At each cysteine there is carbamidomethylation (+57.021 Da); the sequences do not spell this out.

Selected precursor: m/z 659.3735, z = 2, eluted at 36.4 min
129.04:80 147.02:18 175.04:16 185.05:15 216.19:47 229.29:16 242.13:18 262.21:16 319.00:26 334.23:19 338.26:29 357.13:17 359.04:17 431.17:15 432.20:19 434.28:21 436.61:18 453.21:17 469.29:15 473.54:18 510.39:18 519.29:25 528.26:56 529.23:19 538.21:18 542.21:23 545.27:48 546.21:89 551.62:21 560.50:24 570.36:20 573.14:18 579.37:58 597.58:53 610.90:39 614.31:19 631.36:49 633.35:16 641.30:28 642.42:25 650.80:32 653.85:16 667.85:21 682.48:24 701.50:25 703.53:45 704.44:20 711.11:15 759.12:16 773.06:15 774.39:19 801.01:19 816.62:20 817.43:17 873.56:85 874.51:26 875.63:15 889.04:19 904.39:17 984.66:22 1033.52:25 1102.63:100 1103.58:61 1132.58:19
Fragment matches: [(147.02, "y1 +K"), (262.21, "y2 +D"), (432.20, "y4 +LG"), (519.29, "y5 +S"), (703.53, "y7 +AL"), (816.62, "y8 +I"), (873.56, "y9 +G"), (1102.63, "y11 +TQ"), (216.19, "b2 +SK"), (129.04, "y1-18"), (650.80, "parent-18^2"), (704.44, "y7 iso1"), (874.51, "y9 iso1"), (1103.58, "y11 iso1")]
Plausible peptides:
- SKTQGIALSLGDK - 99%
Error: +1.9 ppm; Matched intensity: 33%; Measured neutral mass: 1316.732 Da

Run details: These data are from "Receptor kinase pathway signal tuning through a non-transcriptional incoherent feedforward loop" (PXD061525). In terms of species, the sample is from Arabidopsis thaliana. Sample conditions: treatment: CLE45 peptide; material: roots; dose: 20 nM; time: 3 h treatment; extract: anti-GFP immunoprecipitate, gel lane 15-250 kDa. Proteins were proteolysed with trypsin. Instrument of acquisition: Orbitrap Fusion. Low-resolution MS/MS; allow 0.5 m/z on fragment masses.